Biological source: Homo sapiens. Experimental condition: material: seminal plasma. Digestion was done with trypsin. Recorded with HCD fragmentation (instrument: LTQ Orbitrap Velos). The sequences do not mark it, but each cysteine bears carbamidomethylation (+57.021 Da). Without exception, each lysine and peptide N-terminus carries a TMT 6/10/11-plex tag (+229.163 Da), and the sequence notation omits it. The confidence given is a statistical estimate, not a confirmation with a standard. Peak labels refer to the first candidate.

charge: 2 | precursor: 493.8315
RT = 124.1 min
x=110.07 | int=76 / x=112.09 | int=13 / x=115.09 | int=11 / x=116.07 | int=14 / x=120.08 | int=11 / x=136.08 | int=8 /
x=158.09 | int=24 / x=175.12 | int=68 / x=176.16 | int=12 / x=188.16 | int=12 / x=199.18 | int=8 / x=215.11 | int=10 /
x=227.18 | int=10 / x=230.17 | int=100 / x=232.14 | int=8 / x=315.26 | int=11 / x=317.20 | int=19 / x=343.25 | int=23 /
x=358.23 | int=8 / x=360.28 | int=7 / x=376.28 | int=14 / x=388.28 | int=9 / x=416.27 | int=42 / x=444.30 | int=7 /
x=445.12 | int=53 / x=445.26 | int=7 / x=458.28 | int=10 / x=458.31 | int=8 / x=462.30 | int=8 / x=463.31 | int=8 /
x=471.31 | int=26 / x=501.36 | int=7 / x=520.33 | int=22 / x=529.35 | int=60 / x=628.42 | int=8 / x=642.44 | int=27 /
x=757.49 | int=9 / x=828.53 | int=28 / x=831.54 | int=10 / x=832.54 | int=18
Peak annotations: 175.12 y1 +R, 232.14 y2 +G, 458.31 y4 +LL, 317.20 b1 +S, 416.27 b2 +V, 529.35 b3 +I, 642.44 b4 +L, 158.09 y1-NH3, 215.11 y2-NH3, 388.28 a2, 501.36 a3, 112.09 imm R-NH3, 230.17 whole tag
Best match: SVILLGR (99%)
PTMs: only the fixed ones
Share of listed intensity explained: 47%
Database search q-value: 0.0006
Taxon: Homo sapiens
Observed mass: 985.648 Da